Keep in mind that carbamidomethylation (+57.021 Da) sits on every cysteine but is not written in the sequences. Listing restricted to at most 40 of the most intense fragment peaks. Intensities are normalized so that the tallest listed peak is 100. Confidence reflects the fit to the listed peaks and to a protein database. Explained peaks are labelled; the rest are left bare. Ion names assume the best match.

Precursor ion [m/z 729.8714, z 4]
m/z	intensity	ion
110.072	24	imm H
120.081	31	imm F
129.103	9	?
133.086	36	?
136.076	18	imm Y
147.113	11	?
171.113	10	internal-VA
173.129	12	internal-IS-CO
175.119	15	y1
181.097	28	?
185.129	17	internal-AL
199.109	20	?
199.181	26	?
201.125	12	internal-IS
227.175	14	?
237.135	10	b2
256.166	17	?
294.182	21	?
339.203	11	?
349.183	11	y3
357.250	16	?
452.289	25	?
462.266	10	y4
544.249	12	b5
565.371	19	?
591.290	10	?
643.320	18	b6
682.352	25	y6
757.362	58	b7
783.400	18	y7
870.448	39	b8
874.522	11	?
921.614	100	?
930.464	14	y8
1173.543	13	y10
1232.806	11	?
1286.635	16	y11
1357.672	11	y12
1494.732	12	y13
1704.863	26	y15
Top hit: VHGSYVNIVAGDPLHALQDFTGYISSR
Certainty: firm, 99%
Lower-ranked matches: none in contention
Formula: C131H198N36O40; Precursor error: -0.0 ppm; Matched intensity: 53%; Backbone bonds with an ion: 16 of 26; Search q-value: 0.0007; From protein: Calpain, putative cysteine peptidase, Clan CA, family C2, putative (TB927.1.2120, Q4GZ09); Observed mass: 2915.456 Da; Order not shown by the fragments: V1-H2, G3-Y5, V9-D12, P13-L14, Q18-D19, G22-Y23

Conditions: Organism(s): Trypanosoma brucei. Conditions of this sample: material: cells; time: bloodstream form. Proteins were digested with trypsin. MS instrument: Q Exactive. Charge deconvolution was applied to those fragments whose charge was readable.